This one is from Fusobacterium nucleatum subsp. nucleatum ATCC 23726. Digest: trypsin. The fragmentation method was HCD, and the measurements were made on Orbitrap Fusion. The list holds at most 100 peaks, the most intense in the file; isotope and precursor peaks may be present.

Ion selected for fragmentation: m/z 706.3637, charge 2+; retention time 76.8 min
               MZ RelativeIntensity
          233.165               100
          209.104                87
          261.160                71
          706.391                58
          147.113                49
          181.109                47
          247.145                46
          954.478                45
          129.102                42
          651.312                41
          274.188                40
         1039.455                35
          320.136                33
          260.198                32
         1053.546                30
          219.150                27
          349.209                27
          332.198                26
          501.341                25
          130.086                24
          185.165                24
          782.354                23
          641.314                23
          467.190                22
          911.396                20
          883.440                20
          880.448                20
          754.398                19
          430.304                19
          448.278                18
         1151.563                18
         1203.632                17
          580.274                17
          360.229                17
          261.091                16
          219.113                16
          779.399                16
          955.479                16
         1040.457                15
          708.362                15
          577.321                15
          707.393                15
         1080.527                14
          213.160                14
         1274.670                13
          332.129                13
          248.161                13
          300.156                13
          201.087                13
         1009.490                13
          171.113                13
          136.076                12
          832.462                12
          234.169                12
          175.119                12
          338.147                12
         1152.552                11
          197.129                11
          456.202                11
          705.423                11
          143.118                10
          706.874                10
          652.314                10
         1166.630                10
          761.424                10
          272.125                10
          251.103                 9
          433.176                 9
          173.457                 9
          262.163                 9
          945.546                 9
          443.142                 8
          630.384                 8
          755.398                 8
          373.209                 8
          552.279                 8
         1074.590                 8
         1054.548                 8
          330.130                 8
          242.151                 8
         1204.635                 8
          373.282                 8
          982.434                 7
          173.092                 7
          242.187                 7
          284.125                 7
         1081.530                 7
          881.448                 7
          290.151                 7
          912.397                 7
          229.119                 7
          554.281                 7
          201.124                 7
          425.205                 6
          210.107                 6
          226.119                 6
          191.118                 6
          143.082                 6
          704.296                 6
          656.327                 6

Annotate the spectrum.
y1 147.113
y2 260.198
y3 373.282
y4 430.304
y5 501.341
y6 630.384
y7 761.424
y8 832.462
y9 945.546
y10 1074.590
y11 1203.632
y12 1274.670
b2 209.104
b3 338.147
b4 467.190
b5 580.274
b6 651.312
b7 782.354
b8 911.396
b8^2 456.202
b9 982.434
b10 1039.455
y1-H2O 129.102
y1-NH3 130.086
y2-H2O 242.187
b3-H2O 320.136
a2 181.109
a5 552.279
internal-AGL 242.151
internal-AEE 330.130
internal-AME 332.129
b2 13C 210.107
b6 13C 652.314
b8 13C 912.397
b10 13C 1040.457
y11 13C 1204.635

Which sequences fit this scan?
HAEELAMEAGLLK
ID confidence: near certain, 99%
Lower-ranked matches: nothing close